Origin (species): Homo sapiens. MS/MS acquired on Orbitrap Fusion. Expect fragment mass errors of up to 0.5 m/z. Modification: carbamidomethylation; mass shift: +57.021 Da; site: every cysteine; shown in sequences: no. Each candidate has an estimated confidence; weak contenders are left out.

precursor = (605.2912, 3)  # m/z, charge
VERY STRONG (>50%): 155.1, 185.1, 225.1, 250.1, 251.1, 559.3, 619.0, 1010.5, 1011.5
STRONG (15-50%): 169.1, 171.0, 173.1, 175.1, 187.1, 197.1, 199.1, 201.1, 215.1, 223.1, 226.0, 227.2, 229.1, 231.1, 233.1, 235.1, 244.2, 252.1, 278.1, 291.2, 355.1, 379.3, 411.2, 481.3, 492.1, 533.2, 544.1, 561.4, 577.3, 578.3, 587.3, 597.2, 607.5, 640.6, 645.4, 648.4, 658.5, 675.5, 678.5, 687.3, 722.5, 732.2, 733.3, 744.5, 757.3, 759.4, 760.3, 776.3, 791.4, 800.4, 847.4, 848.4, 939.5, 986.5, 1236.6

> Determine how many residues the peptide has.
15 amino acid residues.

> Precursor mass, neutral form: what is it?
Subtract 1.00728 from the m/z and multiply the result by 3: 1812.852 Da.

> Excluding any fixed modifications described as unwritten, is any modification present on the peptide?
The answer is yes: a heavy SILAC label on K14 and a heavy SILAC label on K15.

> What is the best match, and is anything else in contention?
#1 NYGENPEAYNEELK(+8)K(+8) - 99%

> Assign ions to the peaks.
y1 +K(+8) 155.1, y2 +K(+8) 291.2, y4 +EL 533.2, y6 +NE 776.3, y7 +Y 939.5, y8 +A 1010.5, y10 +PE 1236.6, y10++ 619.0, b2 +NY 278.1, y5-NH3 645.4, y6-NH3 759.4, a2 250.1, y13-NH3++ or y13-H2O++ 760.3, y8 isotope 1011.5

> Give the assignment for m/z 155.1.
The ion observed at m/z 155.1 is y1. It represents the last residue (K), charge 1+.

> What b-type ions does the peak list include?
b2.